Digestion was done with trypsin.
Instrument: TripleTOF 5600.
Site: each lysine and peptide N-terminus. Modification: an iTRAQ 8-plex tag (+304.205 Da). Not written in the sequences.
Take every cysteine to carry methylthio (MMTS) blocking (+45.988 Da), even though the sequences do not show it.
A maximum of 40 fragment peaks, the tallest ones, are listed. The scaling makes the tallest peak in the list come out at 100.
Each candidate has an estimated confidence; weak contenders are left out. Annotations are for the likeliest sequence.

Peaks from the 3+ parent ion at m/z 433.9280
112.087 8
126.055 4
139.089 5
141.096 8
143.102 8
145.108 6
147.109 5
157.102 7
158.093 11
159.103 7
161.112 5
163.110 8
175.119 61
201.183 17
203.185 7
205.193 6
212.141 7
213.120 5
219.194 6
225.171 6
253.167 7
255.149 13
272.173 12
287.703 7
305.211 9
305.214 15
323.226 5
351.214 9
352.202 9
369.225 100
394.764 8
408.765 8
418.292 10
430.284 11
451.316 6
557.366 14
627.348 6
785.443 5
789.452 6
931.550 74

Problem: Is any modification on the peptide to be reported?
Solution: Negative.

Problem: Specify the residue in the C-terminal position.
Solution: Arginine, written R.

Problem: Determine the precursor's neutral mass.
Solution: The expression (m/z − 1.00728) × 3 evaluates to 1298.762 Da.

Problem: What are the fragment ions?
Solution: 175.119 -> y1 | 272.173 -> y2 | 369.225 -> y3 | 418.292 -> b1 | 287.703 -> b2(2+) | 408.765 -> b4(2+) | 931.550 -> b5 | 158.093 -> y1-NH3 | 255.149 -> y2-NH3 | 351.214 -> y3-H2O | 352.202 -> y3-NH3 | 557.366 -> b2-NH3 | 112.087 -> Imm-R-NH3 | 305.214 -> whole tag

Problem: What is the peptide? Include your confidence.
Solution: IRIEDPPR [99%]

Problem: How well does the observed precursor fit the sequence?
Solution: m/z (calc) = 433.9277; error = +0.6 ppm.

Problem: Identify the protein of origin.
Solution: Actin-related protein 2 (ACTR2, P61160), residues 342 to 349.

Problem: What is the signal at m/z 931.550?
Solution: Identity of m/z 931.550: b5 - the first 5 residues (IRIED), charge 1+.

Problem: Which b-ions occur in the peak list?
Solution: b1, b2, b4 and b5.